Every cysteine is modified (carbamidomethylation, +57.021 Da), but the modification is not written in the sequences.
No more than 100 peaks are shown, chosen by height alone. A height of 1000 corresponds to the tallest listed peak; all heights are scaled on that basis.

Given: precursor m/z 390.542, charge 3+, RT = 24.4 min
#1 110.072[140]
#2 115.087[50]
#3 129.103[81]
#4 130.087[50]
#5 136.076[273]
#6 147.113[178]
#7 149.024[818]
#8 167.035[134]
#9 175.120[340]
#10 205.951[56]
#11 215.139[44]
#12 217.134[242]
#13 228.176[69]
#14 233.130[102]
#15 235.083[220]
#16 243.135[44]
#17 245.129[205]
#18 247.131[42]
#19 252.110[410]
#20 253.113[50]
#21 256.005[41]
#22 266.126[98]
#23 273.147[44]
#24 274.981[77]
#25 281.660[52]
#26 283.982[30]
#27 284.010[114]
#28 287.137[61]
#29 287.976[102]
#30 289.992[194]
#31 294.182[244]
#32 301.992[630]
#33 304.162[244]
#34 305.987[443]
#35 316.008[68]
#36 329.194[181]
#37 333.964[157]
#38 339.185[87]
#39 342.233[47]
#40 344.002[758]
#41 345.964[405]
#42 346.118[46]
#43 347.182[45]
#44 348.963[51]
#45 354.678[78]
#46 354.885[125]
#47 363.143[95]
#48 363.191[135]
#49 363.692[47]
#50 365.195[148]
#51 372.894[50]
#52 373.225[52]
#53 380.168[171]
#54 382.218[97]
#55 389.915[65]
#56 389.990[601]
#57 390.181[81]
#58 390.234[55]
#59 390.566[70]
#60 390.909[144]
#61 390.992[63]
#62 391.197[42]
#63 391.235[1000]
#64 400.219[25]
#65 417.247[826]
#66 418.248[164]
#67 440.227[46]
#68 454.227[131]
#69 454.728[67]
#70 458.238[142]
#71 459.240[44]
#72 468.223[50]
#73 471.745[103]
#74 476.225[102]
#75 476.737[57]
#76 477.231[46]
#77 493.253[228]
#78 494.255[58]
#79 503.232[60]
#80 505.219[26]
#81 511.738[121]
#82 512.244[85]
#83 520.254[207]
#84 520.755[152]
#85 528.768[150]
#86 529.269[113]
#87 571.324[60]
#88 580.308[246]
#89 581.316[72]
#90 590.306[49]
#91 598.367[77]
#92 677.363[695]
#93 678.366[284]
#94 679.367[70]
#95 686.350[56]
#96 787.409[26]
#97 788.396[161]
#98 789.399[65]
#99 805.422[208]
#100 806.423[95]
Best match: INHQPYLER
Estimated probability: 0.99
Not ruled out: none
PTMs: none; Molecular formula: C52H80N16O15; Calculated monoisotopic mass: 1168.5989 Da; Intensity explained: 35%; Bond coverage: 8 of 8; Residues whose order the peaks leave open: none
Assignments:
175.120 → y1
304.162 → y2
417.247 → y3
580.308 → y4
677.363 → y5
339.185 → y5(2+)
805.422 → y6
471.745 → y7(2+)
528.768 → y8(2+)
365.195 → b3
493.253 → b4
247.131 → b4(2+)
590.306 → b5
287.137 → y2-17
400.219 → y3-17
787.409 → y6-18
788.396 → y6-17
520.254 → y8-17(2+)
347.182 → b3-18
476.225 → b4-17
380.168 → internal NHQ
110.072 → immonium H
136.076 → immonium Y
418.248 → y3 iso1
477.231 → b4-17 iso1
494.255 → b4 iso1
520.755 → y8-17(2+) iso1
529.269 → y8(2+) iso1
581.316 → y4 iso1
678.366 → y5 iso1
679.367 → y5 iso2
789.399 → y6-17 iso1
806.423 → y6 iso1

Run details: The sample comes from Homo sapiens. Fragmentation method: HCD.